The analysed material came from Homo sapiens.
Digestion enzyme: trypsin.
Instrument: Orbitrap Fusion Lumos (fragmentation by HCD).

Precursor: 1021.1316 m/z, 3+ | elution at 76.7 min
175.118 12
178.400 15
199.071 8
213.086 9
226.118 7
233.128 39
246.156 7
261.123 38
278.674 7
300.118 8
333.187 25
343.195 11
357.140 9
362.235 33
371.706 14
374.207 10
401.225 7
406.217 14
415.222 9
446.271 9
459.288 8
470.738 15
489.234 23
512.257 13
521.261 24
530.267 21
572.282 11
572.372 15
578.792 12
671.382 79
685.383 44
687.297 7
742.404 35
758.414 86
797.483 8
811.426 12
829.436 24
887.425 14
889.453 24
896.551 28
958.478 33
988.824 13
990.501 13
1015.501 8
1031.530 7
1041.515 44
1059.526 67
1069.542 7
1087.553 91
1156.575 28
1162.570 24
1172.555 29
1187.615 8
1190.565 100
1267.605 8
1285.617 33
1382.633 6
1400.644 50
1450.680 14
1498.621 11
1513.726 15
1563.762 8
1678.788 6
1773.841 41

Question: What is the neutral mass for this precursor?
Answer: Evaluating 3 × (m/z − 1.00728) gives 3060.373 Da.

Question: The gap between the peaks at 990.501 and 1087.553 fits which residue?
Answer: The gap comes to 97.052. The residue that fits is proline (P), residue mass 97.053.

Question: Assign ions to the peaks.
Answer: 1190.57 -> b9 | 1087.55 -> y10 | 758.41 -> y7 | 671.38 -> y6 | 1059.53 -> b8 | 1400.64 -> y13-H3PO4 | 685.38 -> b4 | 1041.52 -> b8-H2O | 1773.84 -> y16-H3PO4 | 233.13 -> internal PY-CO | 261.12 -> internal PY | 742.40 -> b5 | 958.48 -> b7 | 1285.62 -> y12-H3PO4 | 362.24 -> b1 | 1172.56 -> b9-H2O | 1156.58 -> y11-H3PO4 | 333.19 -> y3 | 1162.57 -> a9 | 889.45 -> y8 | 829.44 -> b6 | 489.23 -> internal PYID | 1513.73 -> y14-H3PO4 | 887.43 -> y16-H3PO4(2+) | 1450.68 -> b11 | 990.50 -> y9 | 811.43 -> b6-H2O | 578.79 -> y11-H3PO4(2+) | 175.12 -> y1 | 1498.62 -> y13 | 374.21 -> internal PYI | 446.27 -> y4 | 459.29 -> b2 | 1563.76 -> b12 | 226.12 -> internal PQ | 1031.53 -> a8 | 1069.54 -> y10-H2O | 246.16 -> y2 | 1678.79 -> b13

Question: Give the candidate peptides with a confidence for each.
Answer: (tmtpro)-GPPEGSETMPYIDES(ph)PTMSPQLSAR
Confidence: 0.99

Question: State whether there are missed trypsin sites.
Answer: There are none.

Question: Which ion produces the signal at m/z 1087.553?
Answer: m/z 1087.553: y10, the last 10 residues (PTMSPQLSAR), charge 1+.

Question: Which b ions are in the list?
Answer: b1, b2, b4, b5, b6, b7, b8, b9, b11, b12 and b13.

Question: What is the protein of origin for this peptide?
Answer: Active breakpoint cluster region-related protein (ABR, Q12979), residues 39 to 63.